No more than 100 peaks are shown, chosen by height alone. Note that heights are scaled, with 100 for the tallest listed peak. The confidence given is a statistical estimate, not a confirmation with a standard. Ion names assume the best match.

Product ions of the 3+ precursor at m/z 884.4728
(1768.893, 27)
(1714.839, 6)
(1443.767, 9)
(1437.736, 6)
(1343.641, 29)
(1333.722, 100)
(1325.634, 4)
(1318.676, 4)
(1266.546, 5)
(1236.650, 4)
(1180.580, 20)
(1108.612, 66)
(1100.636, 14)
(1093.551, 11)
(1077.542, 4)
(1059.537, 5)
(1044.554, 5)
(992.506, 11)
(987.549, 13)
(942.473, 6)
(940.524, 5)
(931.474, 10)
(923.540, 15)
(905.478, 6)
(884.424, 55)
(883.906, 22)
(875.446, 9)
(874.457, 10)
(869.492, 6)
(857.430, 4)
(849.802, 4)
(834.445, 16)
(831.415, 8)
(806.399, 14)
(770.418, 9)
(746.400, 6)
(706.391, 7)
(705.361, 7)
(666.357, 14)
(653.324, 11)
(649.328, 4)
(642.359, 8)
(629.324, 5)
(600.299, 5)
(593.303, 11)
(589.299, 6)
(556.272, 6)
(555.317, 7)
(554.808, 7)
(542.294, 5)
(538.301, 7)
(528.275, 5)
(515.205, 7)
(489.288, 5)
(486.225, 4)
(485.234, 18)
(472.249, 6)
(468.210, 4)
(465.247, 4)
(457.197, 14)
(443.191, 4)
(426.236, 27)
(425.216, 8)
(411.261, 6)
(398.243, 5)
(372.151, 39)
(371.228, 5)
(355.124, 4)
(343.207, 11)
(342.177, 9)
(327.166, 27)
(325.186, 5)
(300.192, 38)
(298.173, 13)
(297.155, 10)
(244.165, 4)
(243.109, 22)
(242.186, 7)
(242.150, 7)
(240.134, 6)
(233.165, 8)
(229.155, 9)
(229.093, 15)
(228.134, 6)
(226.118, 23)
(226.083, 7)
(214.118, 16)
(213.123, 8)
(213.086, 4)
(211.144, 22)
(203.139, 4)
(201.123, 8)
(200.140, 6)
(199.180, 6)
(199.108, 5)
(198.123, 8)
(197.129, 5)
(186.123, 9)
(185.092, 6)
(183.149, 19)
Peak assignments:
343.207 → y(3)
472.249 → y(4)
642.359 → y(6)
770.418 → y(7)
869.492 → y(8)
940.524 → y(9)
1108.612 → y(11)
554.808 → y(11)++
1236.650 → y(12)
1333.722 → y(13)
243.109 → b(2)
372.151 → b(3)
485.234 → b(4)
653.324 → b(6)
1077.542 → b(10)
1318.676 → b(12)
426.236 → y(8)-H2O++
1443.767 → y(14)-H2O
226.083 → b(2)-NH3
355.124 → b(3)-NH3
468.210 → b(4)-NH3
931.474 → b(9)-H2O
1059.537 → b(10)-H2O
240.134 → internal APA
242.150 → internal AAV
297.155 → internal PAQ
398.243 → internal VQGL
425.216 → internal PAQQ
465.247 → internal PAPAQ
538.301 → internal PAQQL
593.303 → internal PAPAQQ
666.357 → internal PAQQLQ
Proposed sequence: NQELPAPAQQLQPQPAAVQGLEPAR, probability 0.90
PTMs: none | Molecular formula: C115H187N35O37 | Calculated mass: 2650.3827 Da | Share of listed intensity explained: 39% | Bonds covered: 14 of 24 | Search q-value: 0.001 | From protein: GDT1 family protein (Tmem165, B2RUD1) | Residues: 43-67 | Measured neutral mass: 2650.397 Da

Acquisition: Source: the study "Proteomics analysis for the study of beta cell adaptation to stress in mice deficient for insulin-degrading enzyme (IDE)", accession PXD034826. Taxon: Mus musculus. Sample conditions: strain: NOD; material: pancreatic islets. The digest was prepared with trypsin. MS instrument: timsTOF. Peaks come from MaxQuant's processed lists, in which most multiply charged fragments are given as 1+.